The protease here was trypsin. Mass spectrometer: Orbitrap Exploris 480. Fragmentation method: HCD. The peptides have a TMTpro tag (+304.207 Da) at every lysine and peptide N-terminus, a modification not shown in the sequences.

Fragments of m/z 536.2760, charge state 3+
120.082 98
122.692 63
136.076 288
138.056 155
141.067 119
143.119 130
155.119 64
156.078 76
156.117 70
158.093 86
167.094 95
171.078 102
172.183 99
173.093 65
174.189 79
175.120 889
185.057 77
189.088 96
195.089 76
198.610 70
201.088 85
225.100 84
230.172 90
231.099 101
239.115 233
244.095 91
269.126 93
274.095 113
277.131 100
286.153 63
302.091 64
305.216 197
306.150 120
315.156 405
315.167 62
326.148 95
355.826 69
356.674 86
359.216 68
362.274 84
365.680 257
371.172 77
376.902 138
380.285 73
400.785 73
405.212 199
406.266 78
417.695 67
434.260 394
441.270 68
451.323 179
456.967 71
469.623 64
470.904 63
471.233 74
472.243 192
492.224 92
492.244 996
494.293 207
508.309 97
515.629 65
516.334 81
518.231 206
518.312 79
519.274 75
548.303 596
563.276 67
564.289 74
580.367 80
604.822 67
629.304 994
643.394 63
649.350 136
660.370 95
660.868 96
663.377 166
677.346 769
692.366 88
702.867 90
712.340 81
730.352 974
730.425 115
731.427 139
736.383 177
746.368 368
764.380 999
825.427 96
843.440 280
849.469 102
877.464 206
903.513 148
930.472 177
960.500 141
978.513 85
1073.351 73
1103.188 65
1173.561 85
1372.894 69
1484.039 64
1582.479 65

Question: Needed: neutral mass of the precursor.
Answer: Neutral mass = 3 × (m/z − 1.00728) = 1605.806 Da.

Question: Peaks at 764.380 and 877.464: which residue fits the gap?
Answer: The peaks are 113.084 apart, matching leucine or isoleucine (L/I) with residue mass 113.084.

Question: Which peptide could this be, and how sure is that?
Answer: ENESLTHSTER
Match probability: 0.99

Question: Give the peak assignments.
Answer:
ion	m/z
b4	764.38
y4	492.24
y5	629.30
y6	730.35
y1	175.12
b3	677.35
b2	548.30
y5^2	315.16
b1	434.26
b4-H2O	746.37
y7	843.44
y6^2	365.68
internal-TH	239.12
b5	877.46
y3	405.21
intact tag	305.22
a4	736.38
y8	930.47
b6-H2O	960.50
a3	649.35
y5-H2O^2	306.15
internal-ST-H2O	171.08
a5	849.47
internal-TE	231.10
internal-ST	189.09
y7-H2O	825.43
internal-THS	326.15
internal-NE	244.10
y1-NH3	158.09
y6-H2O^2	356.67
b6	978.51
y10	1173.56
internal-HS	225.10
y6-H2O	712.34
a1	406.27
y2-H2O	286.15

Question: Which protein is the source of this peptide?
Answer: Palladin (Palld, Q9ET54), residues 1295 to 1305.

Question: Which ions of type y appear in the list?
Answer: y1, y3, y4, y5, y6, y7, y8 and y10.

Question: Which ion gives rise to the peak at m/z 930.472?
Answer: Identity of m/z 930.472: y8 - the last 8 residues (SLTHSTER), charge 1+.